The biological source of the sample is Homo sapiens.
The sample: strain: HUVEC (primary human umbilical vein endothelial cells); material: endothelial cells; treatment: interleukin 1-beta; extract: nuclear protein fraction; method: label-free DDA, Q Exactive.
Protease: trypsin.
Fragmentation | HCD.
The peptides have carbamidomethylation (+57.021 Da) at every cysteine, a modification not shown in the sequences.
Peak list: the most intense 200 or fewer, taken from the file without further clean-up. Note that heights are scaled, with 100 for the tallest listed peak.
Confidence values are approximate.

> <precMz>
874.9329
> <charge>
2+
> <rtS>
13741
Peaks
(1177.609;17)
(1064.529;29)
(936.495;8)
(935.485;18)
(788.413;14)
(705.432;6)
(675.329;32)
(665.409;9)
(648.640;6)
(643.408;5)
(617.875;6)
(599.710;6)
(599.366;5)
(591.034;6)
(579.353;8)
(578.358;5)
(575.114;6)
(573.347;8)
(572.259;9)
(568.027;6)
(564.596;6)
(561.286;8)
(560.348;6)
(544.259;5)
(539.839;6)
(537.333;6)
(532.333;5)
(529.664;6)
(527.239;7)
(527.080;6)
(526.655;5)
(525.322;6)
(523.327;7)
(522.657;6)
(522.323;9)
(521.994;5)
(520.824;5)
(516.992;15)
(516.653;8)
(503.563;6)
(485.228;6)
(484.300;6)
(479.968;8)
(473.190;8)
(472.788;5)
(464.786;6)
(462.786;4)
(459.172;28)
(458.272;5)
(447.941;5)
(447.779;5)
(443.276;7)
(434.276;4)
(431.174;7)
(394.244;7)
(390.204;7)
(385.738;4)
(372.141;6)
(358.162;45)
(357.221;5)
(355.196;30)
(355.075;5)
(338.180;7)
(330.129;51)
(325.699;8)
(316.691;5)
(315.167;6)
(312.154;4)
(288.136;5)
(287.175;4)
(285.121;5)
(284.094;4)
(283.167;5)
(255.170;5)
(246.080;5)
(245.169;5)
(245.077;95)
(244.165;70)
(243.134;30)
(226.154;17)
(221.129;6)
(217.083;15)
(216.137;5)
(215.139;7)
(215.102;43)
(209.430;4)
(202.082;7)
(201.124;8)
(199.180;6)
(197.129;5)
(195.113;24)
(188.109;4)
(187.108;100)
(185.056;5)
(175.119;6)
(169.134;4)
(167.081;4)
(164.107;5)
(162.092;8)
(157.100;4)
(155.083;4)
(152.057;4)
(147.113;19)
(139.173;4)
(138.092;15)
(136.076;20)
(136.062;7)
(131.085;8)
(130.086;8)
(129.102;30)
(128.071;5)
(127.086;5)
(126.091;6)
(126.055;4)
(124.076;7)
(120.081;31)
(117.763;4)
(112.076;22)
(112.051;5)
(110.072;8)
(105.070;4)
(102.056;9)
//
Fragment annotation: 147.11 [y1 +K], 244.17 [y2 +P], 561.29 [y5 +STE], 675.33 [y6 +N], 788.41 [y7 +I], 935.49 [y8 +F], 1064.53 [y9 +E], 1177.61 [y10 +L], 215.10 [b2 +DV], 330.13 [b3 +D], 459.17 [b4 +E], 572.26 [b5 +L], 129.10 [y1-H2O], 130.09 [y1-NH3], 226.15 [y2-H2O], 355.20 [y3-H2O], 544.26 [y5-NH3], 187.11 [a2], 431.17 [a4], 202.08 [internal-NS], 215.14 [internal-EL-CO], 217.08 [internal-DE-CO], 243.13 [internal-EL], 245.08 [internal-DE], 315.17 [internal-INS], 358.16 [internal-DEL], 390.20 [internal-LEF], 102.06 [E immonium], 120.08 [F immonium], 188.11 [a2+i], 245.17 [y2+i], 246.08 [internal-DE+i], 936.50 [y8+i]
Peptide candidates:
#1 DVDELLEFINSTEPK (confidence 0.99)
Formula: C77H121N17O29; Calculated monoisotopic mass: 1747.8516 Da; Matched intensity: 59%; Bond coverage: 11 of 14; Protein match: Protein FAM193B (FAM193B, Q96PV7); Protein positions: 473-487